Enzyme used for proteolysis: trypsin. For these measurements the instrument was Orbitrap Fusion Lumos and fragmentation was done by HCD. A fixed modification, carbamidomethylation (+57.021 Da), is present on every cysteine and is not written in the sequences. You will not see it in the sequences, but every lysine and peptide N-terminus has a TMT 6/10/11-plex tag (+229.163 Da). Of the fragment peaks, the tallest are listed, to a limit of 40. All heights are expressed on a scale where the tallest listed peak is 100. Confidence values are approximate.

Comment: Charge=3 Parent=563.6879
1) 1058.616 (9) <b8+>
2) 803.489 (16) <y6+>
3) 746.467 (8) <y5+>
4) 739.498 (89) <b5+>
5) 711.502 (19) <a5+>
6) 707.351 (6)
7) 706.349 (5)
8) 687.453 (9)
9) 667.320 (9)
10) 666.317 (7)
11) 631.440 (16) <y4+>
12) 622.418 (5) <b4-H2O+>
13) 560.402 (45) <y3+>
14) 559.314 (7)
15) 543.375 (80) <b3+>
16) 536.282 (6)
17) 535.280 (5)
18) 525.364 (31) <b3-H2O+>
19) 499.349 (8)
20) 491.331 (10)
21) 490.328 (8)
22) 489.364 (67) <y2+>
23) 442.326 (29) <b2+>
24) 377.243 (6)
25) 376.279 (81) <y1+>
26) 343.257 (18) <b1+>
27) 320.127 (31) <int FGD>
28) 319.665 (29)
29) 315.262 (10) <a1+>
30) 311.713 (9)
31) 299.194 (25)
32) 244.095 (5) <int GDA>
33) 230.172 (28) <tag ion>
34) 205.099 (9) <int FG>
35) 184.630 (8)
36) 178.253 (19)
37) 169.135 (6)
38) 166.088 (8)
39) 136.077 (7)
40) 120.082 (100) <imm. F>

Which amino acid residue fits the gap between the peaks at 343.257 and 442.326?
Gap: 99.069 | Match: valine (V) | Residue mass: 99.068

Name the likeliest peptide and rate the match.
IVTPVFGDAAIK
Estimated confidence: very high, 99%